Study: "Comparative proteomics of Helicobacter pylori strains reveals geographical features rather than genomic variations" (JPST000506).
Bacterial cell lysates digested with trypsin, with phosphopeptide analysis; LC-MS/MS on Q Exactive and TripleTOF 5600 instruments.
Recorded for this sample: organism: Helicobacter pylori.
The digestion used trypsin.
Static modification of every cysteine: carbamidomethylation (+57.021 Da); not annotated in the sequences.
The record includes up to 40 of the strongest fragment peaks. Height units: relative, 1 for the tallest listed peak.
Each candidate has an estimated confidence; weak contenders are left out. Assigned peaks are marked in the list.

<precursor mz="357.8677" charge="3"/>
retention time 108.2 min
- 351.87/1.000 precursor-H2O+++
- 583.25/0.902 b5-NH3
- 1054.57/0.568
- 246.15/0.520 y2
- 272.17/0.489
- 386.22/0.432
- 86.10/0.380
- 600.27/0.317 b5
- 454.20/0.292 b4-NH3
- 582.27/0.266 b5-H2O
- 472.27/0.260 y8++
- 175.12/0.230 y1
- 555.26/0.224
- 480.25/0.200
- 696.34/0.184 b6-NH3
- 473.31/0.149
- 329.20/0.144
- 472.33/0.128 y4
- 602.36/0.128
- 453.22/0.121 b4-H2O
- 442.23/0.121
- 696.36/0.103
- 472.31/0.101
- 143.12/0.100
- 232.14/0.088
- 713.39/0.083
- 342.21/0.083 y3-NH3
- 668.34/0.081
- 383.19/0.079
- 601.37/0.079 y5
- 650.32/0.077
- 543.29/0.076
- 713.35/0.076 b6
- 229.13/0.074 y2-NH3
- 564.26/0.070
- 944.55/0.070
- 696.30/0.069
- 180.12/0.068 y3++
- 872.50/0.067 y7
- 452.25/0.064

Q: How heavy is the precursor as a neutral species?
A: In daltons, 1070.581, from (m/z − 1.00728) × 3.

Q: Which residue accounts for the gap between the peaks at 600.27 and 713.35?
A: With a residue mass of 113.08, leucine or isoleucine (L/I) matches the gap of 113.08.

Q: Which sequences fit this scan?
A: QARDEILAR (prob. 99%)

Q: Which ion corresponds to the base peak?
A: The peak at m/z 351.87 is assigned to precursor-H2O+++, which represents the whole peptide after loss of water.

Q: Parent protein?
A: Hydantoinase B/oxoprolinase family protein (HG562_03450, A0AAE7TSL7, Helicobacter pylori), residues 13 to 21 (other genes whose proteins hold it: 31).

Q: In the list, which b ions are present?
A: b5 and b6.

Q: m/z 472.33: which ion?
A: mz=472.33; ion=y4; description=the last 4 residues (ILAR), charge 1+